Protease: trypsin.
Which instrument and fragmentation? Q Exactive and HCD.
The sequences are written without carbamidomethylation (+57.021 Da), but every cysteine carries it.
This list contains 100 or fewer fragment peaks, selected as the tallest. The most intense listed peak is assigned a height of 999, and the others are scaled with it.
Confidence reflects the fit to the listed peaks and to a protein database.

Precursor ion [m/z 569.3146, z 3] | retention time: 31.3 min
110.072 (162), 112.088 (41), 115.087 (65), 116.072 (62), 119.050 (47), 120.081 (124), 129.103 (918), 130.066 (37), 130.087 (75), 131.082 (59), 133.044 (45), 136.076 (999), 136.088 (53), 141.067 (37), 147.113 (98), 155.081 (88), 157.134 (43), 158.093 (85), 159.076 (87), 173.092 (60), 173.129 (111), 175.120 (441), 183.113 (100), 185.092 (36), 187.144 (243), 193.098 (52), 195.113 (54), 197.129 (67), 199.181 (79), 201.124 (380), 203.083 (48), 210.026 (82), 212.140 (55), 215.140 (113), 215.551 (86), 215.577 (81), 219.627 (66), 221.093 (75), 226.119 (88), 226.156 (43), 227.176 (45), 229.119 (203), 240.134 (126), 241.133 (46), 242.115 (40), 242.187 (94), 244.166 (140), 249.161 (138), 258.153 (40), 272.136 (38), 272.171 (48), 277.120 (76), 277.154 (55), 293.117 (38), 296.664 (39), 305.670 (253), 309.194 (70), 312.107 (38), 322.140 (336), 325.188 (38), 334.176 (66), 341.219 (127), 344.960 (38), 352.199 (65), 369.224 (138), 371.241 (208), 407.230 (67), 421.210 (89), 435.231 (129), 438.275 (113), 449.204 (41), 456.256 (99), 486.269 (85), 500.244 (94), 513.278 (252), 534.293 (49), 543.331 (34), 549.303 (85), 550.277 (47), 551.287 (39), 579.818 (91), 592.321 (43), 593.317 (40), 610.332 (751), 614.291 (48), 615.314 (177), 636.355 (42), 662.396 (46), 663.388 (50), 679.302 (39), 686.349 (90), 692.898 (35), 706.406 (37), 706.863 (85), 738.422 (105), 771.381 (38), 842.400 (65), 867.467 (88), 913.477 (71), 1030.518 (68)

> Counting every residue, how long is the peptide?
Residue count: 15.

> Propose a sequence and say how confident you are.
TGYIIKYEKPGSPPR (very strong, 99%)

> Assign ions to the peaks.
imm(R-NH3) = 112.09, a2 = 131.08, imm(Y) = 136.08, b2-H2O = 141.07, y1-NH3 = 158.09, b2 = 159.08, y1 = 175.12, y4-H2O++ = 219.63, internal PGS = 242.12, y2 = 272.17, y6-H2O++ = 296.66, y6++ = 305.67, b3 = 322.14, internal GYI = 334.18, y3-NH3 = 352.20, y3 = 369.22, a4 = 407.23, internal KYE = 421.21, b4 = 435.23, y4 = 456.26, y5 = 513.28, internal IKYE = 534.29, internal KYEK = 549.30, y10++ = 579.82, y6-H2O = 592.32, y6 = 610.33, y11++ = 636.36, y12++ = 692.90, y7 = 738.42, y8 = 867.47, y9 = 1030.52

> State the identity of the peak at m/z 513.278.
The signal at m/z 513.278 corresponds to y5, namely the last 5 residues (GSPPR), charge 1+.

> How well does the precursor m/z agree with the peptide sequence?
Using the theoretical m/z of 569.3139, one obtains an error of +1.2 ppm.

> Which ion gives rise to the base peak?
The m/z 136.076 peak is imm(Y), meaning the immonium ion of tyrosine.